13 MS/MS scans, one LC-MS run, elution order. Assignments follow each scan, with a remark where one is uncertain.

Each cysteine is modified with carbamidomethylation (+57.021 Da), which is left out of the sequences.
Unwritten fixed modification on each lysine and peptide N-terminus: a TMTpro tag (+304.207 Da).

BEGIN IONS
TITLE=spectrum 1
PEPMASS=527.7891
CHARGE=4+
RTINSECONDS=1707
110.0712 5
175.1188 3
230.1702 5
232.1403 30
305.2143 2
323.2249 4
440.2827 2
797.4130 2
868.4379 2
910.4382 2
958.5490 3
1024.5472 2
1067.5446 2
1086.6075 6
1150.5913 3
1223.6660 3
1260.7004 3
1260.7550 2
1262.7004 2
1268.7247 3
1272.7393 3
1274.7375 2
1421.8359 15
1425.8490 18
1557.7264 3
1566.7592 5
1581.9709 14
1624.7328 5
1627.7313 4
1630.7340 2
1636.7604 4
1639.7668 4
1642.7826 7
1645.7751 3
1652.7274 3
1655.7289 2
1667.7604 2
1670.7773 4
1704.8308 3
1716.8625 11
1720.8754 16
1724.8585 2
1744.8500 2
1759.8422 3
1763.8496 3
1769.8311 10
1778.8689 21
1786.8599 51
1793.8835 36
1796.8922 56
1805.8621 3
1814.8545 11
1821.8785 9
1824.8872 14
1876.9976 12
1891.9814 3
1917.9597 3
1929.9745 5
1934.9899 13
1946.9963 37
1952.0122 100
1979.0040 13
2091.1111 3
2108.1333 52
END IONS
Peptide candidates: unknown

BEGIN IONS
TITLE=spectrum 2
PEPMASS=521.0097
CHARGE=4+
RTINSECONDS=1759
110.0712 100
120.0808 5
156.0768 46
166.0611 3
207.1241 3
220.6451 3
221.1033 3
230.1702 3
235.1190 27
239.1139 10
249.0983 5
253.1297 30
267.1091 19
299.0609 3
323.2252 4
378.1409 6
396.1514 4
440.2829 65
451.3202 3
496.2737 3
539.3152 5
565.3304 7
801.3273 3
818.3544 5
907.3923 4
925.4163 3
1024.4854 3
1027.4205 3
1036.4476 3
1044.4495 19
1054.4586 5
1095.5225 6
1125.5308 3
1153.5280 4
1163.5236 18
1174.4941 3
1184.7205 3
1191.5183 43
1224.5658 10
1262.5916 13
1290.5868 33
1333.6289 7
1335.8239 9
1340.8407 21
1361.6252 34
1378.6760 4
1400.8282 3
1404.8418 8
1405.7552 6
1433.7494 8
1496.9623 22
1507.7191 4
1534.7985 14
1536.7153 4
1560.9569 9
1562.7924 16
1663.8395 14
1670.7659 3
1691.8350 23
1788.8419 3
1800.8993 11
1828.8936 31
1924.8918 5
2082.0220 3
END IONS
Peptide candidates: no confident match

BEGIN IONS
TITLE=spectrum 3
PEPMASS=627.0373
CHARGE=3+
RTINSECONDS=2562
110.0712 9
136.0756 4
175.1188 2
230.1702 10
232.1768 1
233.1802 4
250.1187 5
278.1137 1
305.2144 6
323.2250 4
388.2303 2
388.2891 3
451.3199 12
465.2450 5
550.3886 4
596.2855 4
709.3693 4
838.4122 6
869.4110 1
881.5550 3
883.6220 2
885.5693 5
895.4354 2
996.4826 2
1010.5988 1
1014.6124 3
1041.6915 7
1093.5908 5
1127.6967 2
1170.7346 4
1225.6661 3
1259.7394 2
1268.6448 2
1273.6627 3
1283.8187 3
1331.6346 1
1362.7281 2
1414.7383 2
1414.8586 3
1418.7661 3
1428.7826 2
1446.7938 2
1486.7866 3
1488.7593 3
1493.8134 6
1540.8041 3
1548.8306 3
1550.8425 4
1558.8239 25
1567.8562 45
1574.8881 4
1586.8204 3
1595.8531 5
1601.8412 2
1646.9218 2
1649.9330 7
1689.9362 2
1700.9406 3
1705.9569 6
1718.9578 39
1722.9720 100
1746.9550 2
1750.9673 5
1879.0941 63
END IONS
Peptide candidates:
- CMLEGTKK	0.90
Peak annotations:
451.32  y1
883.62  y2
1041.69  y4
1170.73  y5
1283.82  y6
1414.86  y7
465.25  b1
596.29  b2
709.37  b3
838.41  b4
895.44  b5
996.48  b6
1428.78  b7
1879.09  parent
305.21  tag ion

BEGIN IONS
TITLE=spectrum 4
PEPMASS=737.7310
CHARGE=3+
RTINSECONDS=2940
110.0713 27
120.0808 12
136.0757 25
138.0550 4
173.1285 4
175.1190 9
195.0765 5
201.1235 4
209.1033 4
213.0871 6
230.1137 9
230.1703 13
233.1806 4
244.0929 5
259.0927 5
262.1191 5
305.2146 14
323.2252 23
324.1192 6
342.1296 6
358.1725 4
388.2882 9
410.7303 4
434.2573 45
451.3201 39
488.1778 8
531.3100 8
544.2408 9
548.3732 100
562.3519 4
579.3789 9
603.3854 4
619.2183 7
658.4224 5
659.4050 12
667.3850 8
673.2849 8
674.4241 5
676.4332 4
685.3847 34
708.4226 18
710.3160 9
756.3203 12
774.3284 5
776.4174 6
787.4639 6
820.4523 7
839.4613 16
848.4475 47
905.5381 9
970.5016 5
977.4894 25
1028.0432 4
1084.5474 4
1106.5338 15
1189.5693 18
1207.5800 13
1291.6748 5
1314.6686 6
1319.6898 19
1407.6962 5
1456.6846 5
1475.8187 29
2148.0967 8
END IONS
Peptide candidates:
- EPPGYEETVTQQPK	0.99
Peak annotations:
451.32  y1
548.37  y2
676.43  y3
905.54  y5
434.26  b1
531.31  b2
685.38  b4
848.45  b5
977.49  b6
1106.53  b7
1207.58  b8
1407.70  b10
658.42  y3-18
659.41  y3-17
787.46  y4-17
1189.57  b8-18
820.45  a5
173.13  TV-28 internal
201.12  TV internal
230.11  TQ internal
259.09  EE internal
358.17  TQQ internal
544.24  PPGYE internal
673.28  PPGYEE internal
136.08  immonium Y
305.21  tag ion

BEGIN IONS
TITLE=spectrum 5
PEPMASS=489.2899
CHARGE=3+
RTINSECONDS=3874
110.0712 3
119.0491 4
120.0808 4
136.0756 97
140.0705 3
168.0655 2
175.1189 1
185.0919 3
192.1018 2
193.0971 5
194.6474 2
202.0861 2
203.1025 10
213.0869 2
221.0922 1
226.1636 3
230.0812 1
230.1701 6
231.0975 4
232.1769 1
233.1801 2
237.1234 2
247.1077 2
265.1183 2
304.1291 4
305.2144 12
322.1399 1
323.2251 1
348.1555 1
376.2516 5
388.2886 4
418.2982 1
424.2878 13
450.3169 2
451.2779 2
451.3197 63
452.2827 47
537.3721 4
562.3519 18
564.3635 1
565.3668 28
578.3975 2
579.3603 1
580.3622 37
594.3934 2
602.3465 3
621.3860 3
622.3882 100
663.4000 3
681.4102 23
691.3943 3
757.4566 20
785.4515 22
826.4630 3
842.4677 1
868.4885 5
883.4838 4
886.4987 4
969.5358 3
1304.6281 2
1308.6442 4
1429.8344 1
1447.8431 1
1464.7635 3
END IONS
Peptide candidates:
- FLGYTEK	0.99
Peak annotations:
451.32  y1
226.16  y1^2
580.36  y2
681.41  y3
452.28  b1
565.37  b2
622.39  b3
785.45  b4
886.50  b5
562.35  y2-18
663.40  y3-18
826.46  y4-18
883.48  y5-18
868.49  b5-18
424.29  a1
537.37  a2
594.39  a3
757.46  a4
193.10  GY-28 internal
203.10  TE-28 internal
213.09  TE-18 internal
221.09  GY internal
231.10  TE internal
237.12  YT-28 internal
247.11  YT-18 internal
265.12  YT internal
304.13  GYT-18 internal
322.14  GYT internal
120.08  immonium F
136.08  immonium Y
305.21  tag ion

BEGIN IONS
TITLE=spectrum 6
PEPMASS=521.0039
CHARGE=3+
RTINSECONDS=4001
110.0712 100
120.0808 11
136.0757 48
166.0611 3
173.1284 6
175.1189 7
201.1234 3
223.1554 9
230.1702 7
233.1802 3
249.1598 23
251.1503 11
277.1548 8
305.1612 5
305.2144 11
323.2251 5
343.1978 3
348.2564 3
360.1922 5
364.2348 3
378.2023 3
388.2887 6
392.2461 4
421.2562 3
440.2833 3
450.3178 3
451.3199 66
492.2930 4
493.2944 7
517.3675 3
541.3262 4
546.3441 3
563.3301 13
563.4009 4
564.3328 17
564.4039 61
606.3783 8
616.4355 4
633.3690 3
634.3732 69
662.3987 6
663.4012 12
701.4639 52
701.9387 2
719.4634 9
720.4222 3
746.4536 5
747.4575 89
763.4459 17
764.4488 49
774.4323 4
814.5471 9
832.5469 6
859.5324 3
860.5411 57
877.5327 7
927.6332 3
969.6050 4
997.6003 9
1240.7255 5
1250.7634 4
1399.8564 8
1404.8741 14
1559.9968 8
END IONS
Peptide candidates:
- SELLLHLK	0.99
Peak annotations:
451.32  y1
564.40  y2
701.46  y3
814.55  y4
927.63  y5
392.25  b1
634.37  b3
747.46  b4
860.54  b5
997.60  b6
493.29  a2
606.38  a3
719.46  a4
832.55  a5
969.61  a6
223.16  LH-28 internal
251.15  LH internal
364.23  LLH internal
110.07  immonium H
305.21  tag ion

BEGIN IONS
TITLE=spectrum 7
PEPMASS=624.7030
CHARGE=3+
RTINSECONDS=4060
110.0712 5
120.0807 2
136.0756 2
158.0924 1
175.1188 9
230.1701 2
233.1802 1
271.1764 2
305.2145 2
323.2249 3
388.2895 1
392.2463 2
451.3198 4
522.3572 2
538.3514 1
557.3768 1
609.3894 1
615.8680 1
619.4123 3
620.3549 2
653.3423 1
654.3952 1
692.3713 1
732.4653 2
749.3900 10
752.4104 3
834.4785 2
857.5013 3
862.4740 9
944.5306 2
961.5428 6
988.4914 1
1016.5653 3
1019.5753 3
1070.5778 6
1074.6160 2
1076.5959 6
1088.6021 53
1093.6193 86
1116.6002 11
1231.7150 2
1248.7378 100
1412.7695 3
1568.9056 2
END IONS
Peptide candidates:
- SSSSVLSSLTPAK	0.90
Peak annotations:
451.32  y1
522.36  y2
619.41  y3
392.25  b1
653.34  b4
752.41  b5
305.21  tag ion

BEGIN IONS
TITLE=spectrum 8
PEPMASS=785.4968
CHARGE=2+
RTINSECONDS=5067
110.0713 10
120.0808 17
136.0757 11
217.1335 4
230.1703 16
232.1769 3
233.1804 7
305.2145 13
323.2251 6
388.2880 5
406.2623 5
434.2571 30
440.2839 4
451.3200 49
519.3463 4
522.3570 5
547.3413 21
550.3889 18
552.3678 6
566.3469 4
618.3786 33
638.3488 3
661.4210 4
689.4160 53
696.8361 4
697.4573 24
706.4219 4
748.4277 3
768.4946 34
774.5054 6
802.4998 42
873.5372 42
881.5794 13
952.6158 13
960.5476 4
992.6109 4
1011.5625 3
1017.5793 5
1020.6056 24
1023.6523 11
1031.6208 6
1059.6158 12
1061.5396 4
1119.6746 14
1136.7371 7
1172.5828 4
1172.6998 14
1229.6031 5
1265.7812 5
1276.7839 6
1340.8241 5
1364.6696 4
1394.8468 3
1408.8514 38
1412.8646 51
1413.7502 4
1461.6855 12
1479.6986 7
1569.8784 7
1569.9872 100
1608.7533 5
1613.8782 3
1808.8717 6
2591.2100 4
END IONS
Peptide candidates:
- ELAAIAFVK	0.99
Peak annotations:
451.32  y1
550.39  y2
697.46  y3
768.49  y4
881.58  y5
952.62  y6
1023.65  y7
1136.74  y8
434.26  b1
547.34  b2
618.38  b3
689.42  b4
802.50  b5
873.54  b6
1020.61  b7
1119.67  b8
406.26  a1
519.35  a2
661.42  a4
774.51  a5
992.61  a7
1569.99  parent
120.08  immonium F
305.21  tag ion

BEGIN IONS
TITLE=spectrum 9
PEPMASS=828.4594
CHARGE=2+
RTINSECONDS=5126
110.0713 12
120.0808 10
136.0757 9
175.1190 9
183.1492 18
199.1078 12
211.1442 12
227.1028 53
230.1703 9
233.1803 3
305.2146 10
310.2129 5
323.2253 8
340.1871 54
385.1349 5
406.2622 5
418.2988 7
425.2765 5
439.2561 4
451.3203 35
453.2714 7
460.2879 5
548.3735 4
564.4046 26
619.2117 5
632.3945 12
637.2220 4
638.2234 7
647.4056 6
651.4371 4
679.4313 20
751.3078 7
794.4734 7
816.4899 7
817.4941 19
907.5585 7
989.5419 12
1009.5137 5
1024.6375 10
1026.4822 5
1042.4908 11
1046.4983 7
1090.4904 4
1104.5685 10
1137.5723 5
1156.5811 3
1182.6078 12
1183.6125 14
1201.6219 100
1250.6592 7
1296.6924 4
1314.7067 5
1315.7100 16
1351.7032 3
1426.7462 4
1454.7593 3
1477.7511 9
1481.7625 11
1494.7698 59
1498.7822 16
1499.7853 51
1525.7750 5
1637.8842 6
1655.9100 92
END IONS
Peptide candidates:
- TLQFICETLAR	0.90
Peak annotations:
175.12  y1
460.29  y4
1009.51  y8
1137.57  y9
1250.66  y10
406.26  b1
647.41  b3
794.47  b4
907.56  b5
1655.91  parent
120.08  immonium F
305.21  tag ion

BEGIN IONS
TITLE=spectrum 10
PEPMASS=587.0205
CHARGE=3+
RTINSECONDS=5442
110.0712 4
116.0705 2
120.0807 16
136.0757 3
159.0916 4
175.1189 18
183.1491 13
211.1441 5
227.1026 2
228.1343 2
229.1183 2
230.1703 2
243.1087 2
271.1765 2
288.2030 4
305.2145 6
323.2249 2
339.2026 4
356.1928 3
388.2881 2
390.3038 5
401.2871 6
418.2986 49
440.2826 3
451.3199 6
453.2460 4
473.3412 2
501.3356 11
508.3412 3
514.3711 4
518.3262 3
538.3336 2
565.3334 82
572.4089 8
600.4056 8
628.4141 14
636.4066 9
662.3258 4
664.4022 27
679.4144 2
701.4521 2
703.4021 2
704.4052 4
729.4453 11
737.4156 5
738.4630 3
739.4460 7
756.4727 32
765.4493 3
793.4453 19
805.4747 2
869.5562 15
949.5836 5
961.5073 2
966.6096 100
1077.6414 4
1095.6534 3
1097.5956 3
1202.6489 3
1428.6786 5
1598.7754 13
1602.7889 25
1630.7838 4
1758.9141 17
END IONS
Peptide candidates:
- LM[+15.9949]VEPLQNILIR	0.99
Peak annotations:
175.12  y1
288.20  y2
401.29  y3
514.37  y4
628.41  y5
756.47  y6
869.56  y7
966.61  y8
1095.65  y9
418.30  b1
565.33  b2
664.40  b3
793.45  b4
271.18  y2-17
739.45  y6-17
949.58  y8-17
1077.64  y9-18
501.34  b2-64
600.41  b3-64
729.45  b4-64
390.30  a1
636.41  a3
765.45  a4
183.15  PL-28 internal
211.14  PL internal
227.10  EP internal
228.13  NI internal
229.12  VE internal
243.11  QN internal
339.20  PLQ internal
356.19  LQN internal
453.25  PLQN internal
679.41  PLQNIL internal
305.21  tag ion

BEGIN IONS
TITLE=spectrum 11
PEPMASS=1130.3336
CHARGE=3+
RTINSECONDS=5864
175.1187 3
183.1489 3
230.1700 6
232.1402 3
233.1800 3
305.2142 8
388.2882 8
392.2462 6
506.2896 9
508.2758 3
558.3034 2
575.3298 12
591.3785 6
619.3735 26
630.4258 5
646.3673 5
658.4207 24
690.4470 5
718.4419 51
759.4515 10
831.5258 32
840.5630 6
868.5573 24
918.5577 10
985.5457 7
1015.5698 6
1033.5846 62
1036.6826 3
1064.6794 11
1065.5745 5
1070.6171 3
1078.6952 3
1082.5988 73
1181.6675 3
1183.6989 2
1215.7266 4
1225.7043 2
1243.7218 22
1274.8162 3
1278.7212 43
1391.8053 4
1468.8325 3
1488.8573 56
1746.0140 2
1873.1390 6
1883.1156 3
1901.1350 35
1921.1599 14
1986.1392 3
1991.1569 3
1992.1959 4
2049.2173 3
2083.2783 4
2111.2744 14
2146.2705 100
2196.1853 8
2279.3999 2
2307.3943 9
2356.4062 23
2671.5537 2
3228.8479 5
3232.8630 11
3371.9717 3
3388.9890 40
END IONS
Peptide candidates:
- SNLVISDPIPGAKPLPVPPELAPFVGR	0.99
Peak annotations:
175.12  y1
232.14  y2
575.33  y5
646.37  y6
759.45  y7
985.55  y9
1082.60  y10
1181.67  y11
1278.72  y12
1391.81  y13
1488.86  y14
1921.16  y15
1992.20  y16
2049.22  y17
2146.27  y18
2356.41  y20
2671.55  y23
392.25  b1
506.29  b2
619.37  b3
718.44  b4
831.53  b5
918.56  b6
1033.58  b7
1243.72  b9
1468.83  b12
1901.14  b13
2111.27  b15
2307.39  b17
558.30  y5-17
1065.57  y10-17
1015.57  b7-18
1225.70  b9-18
1883.12  b13-18
591.38  a3
690.45  a4
1215.73  a9
1873.14  a13
2083.28  a15
2279.40  a17
3388.99  parent
508.28  PPELA internal
658.42  PGAK internal
868.56  PIPGAK internal
305.21  tag ion

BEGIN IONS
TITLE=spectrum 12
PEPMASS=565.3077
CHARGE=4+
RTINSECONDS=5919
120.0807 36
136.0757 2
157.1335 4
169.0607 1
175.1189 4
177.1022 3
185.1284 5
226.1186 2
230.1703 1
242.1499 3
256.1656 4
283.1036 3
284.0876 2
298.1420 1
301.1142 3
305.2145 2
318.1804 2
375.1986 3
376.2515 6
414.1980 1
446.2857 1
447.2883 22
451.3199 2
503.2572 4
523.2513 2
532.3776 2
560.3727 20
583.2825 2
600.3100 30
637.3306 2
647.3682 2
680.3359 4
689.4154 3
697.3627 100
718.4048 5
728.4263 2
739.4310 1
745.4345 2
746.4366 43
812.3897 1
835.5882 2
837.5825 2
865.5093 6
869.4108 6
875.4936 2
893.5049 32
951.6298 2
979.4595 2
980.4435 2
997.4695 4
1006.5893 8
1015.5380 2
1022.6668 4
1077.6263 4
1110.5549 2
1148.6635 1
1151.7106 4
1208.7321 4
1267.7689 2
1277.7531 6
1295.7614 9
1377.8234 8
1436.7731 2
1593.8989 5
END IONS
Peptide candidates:
- AALEGFLAALQGDPPQAER	0.99
Peak annotations:
175.12  y1
375.20  y3
503.26  y4
600.31  y5
697.36  y6
812.39  y7
869.41  y8
997.47  y9
1110.55  y10
376.25  b1
447.29  b2
560.37  b3
689.42  b4
746.44  b5
893.50  b6
1006.59  b7
1077.63  b8
1148.66  b9
583.28  y5-17
680.34  y6-17
979.46  y9-18
980.44  y9-17
728.43  b5-18
875.49  b6-18
532.38  a3
865.51  a6
157.13  AL-28 internal
185.13  AL internal
226.12  PQ internal
242.15  LQ internal
256.17  LAA internal
301.11  QGD internal
318.18  GFL internal
414.20  LQGD internal
523.25  PPQAE internal
120.08  immonium F
305.21  tag ion

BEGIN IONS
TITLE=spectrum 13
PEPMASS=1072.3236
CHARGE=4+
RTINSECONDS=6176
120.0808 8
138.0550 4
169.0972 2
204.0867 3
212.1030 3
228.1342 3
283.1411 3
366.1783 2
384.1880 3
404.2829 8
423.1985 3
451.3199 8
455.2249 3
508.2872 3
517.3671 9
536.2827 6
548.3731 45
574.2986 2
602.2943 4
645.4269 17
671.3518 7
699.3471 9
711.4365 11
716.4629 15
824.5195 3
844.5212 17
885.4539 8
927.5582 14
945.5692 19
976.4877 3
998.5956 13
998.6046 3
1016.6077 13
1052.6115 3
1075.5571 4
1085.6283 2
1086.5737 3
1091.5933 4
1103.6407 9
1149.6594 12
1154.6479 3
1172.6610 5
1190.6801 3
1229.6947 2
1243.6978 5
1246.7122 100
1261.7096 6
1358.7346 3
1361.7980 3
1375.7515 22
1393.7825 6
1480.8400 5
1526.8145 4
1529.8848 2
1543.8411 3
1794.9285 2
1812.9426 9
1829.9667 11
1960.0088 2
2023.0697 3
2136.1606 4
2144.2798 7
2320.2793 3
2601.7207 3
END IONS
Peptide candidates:
- VIQAQTASSANPASQAFFLNVVDSAAFPPGGNLYPK	0.99
Peak annotations:
451.32  y1
548.37  y2
711.44  y3
824.52  y4
1052.61  y7
1149.66  y8
1246.71  y9
1393.78  y10
404.28  b1
517.37  b2
645.43  b3
716.46  b4
844.52  b5
945.57  b6
1016.61  b7
1103.64  b8
1190.68  b9
1261.71  b10
1375.75  b11
1543.84  b13
1829.97  b16
1229.69  y9-17
927.56  b6-18
998.60  b7-18
1085.63  b8-18
1172.66  b9-18
1243.70  b10-18
1358.73  b11-17
1526.81  b13-17
1812.94  b16-17
1960.01  b17-17
169.10  PA internal
212.10  NP internal
228.13  LN internal
283.14  ANP internal
366.18  AFF internal
384.19  PASQ internal
423.20  PPGGN internal
455.22  PASQA internal
536.28  PPGGNL internal
602.29  PASQAF internal
120.08  immonium F

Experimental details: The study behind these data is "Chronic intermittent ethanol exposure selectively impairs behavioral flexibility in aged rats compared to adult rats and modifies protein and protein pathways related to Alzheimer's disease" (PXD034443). The sample analysed here came from Rattus norvegicus. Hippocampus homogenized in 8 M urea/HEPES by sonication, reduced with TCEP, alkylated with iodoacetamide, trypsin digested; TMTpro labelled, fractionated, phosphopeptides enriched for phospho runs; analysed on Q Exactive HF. The sample: material: hippocampus; time: young adult (8 weeks old at start); tmt mix: ethanol gavage and water gavage rats; fraction: 14. Digestion enzyme: trypsin. The instrument in this experiment was Q Exactive HF.